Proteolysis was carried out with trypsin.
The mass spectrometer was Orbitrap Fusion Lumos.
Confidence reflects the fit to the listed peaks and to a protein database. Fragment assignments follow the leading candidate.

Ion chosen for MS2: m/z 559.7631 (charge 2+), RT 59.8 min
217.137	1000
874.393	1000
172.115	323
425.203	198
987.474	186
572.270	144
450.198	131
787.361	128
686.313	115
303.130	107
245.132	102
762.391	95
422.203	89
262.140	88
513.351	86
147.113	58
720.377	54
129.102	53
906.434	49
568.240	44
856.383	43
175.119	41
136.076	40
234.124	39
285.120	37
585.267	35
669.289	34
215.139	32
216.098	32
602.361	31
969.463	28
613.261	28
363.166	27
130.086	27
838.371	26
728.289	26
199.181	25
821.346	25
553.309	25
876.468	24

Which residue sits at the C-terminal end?
Lysine, i.e. K.

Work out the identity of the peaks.
* 147.11 = y1 +K
* 262.14 = y2 +D
* 425.20 = y3 +Y
* 572.27 = y4 +F
* 686.31 = y5 +N
* 787.36 = y6 +T
* 874.39 = y7 +S
* 987.47 = y8 +I
* 245.13 = b2 +MI
* 129.10 = y1-H2O
* 130.09 = y1-NH3
* 669.29 = y5-NH3
* 856.38 = y7-H2O
* 969.46 = y8-H2O
* 217.14 = a2
* 216.10 = int. TN
* 285.12 = int. STN-H2O
* 303.13 = int. STN
* 363.17 = int. TNF
* 450.20 = int. STNF
* 136.08 = imm. Y

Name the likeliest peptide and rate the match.
* MISTNFYDK (confidence 99%)

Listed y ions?
y1, y2, y3, y4, y5, y6, y7 and y8.

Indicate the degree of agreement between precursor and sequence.
That is an error of +0.2 ppm, since the calculated m/z is 559.7630.